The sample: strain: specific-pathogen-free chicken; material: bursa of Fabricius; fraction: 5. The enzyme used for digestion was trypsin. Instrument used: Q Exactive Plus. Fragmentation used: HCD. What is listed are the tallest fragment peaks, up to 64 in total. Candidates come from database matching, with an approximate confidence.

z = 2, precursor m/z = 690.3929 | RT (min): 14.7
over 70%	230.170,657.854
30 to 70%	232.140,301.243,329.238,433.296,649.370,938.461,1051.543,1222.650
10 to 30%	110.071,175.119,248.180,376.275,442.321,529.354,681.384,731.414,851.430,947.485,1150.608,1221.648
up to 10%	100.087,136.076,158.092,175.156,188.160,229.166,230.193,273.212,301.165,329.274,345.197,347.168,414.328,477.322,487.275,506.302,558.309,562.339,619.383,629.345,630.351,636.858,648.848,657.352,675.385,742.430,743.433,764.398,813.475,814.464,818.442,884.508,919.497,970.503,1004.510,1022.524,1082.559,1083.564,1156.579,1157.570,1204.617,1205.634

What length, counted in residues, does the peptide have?
The peptide has 9 residues.

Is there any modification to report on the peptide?
Modified: yes (a TMT 6/10/11-plex tag on the N-terminus and a TMT 6/10/11-plex tag on K9).

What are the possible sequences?
[+229.1629]-VISSDSEGK[+229.1629], firm

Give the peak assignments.
230.170 (cleaved tag), 329.238 (b(1)), 1051.543 (y(8)), 649.370 (y(4)), 938.461 (y(7)), 301.243 (a(1)), 433.296 (y(2)), 731.414 (b(5)), 442.321 (b(2)), 681.384 (p-H2O²⁺), 376.275 (y(1)), 851.430 (y(6)), 947.485 (b(7)), 529.354 (b(3)), 764.398 (y(5)), 818.442 (b(6)), 414.328 (a(2)), 919.497 (a(7)), 562.339 (y(3)), 1004.510 (b(8))

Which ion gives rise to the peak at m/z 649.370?
The peak at m/z 649.370 comes from y(4), that is, the last 4 residues (SEGK), charge 1+.

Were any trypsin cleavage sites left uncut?
There are none.

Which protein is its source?
Diphthine methyltransferase (DPH7, A0A1D5P6U5), residues 159 to 167.